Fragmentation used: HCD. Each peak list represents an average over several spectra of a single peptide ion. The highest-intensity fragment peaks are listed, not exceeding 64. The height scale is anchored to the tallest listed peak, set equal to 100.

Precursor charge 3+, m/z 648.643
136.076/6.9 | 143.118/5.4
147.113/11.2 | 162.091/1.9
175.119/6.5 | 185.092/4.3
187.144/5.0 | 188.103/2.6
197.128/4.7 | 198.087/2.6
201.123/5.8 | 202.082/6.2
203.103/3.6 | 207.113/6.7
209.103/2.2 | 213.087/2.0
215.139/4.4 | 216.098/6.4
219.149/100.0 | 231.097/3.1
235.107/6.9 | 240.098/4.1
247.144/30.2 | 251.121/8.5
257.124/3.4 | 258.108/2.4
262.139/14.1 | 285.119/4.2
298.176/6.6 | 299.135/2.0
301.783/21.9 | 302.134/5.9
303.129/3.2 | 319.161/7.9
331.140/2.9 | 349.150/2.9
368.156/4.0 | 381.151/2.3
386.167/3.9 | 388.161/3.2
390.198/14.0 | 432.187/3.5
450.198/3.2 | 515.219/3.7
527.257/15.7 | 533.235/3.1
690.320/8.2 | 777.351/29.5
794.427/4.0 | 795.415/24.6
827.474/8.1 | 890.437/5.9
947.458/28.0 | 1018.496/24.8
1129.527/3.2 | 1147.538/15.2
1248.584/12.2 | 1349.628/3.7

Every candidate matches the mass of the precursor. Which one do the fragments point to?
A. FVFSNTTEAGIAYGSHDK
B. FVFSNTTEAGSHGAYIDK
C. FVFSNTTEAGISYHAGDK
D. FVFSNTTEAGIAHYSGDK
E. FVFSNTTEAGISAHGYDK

C. Totals of matched b and y ions: 10 for A, 9 for B, 14 for C, 11 for D and 11 for E.

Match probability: 0.99
Labelled peaks: 147.113 y1+ | 262.139 y2+ | 319.161 y3+ | 390.198 y4+ | 527.257 y5+ | 690.320 y6+ | 777.351 y7+ | 890.437 y8+ | 947.458 y9+ | 1018.496 y10+ | 1147.538 y11+ | 1248.584 y12+ | 1349.628 y13+ | 247.144 b2+ | 302.134 y3-NH3+ | 1129.527 y11-H2O+ | 219.149 a2+ | 185.092 TT-H2O internal | 188.103 NT-CO internal | 198.087 NT-H2O internal | 201.123 IS internal | 202.082 SN internal | 203.103 TT internal | 207.113 FS-CO internal | 209.103 HA internal | 213.087 TE-H2O internal | 216.098 NT internal | 231.097 TE internal | 235.107 FS internal | 240.098 EAG-H2O internal | 258.108 EAG internal | 285.119 SNT-H2O internal | 303.129 SNT internal | 331.140 FSN-H2O internal | 349.150 FSN internal | 381.151 HAGD internal | 388.161 SYH internal | 450.198 FSNT internal | 136.076 imm Y